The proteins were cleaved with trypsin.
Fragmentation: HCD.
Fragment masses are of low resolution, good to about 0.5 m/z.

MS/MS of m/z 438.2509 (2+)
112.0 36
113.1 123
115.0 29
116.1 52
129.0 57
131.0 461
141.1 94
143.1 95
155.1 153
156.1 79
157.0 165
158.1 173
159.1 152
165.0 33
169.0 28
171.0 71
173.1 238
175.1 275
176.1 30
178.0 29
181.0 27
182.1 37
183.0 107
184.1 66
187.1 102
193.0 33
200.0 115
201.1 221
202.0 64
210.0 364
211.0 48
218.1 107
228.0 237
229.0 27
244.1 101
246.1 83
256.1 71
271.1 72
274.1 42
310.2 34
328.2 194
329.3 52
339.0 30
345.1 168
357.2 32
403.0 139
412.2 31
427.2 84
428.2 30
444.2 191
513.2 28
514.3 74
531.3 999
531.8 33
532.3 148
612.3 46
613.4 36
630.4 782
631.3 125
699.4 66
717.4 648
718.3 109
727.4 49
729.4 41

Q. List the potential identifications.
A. [+57.0215]-TSVSVGLR, good, 85%; else something unlisted, speculative, 15%

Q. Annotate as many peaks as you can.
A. y5 (531.3), y6 (630.4), y7 (717.4), a1 (131.0), y1 (175.1), b2-H2O (228.0), y3-NH3 or b3-NH3 (328.2), y4 (444.2), y1-NH3 (158.1), b3 or y3 (345.1), y1-H2O (157.0), b1 (159.1), y6 iso1 (631.3), y7 iso1 (718.3), a2 (218.1), b2 (246.1), y2-NH3 (271.1), y7-H2O (699.4), y6-H2O (612.3)

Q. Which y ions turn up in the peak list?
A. y1, y4, y5, y6 and y7.

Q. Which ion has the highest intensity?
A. The peak at m/z 531.3 belongs to y5, i.e. the last 5 residues (SVGLR), charge 1+.

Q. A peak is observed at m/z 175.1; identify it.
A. m/z 175.1 = y1; the last residue (R), charge 1+.

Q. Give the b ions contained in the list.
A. b1 and b2.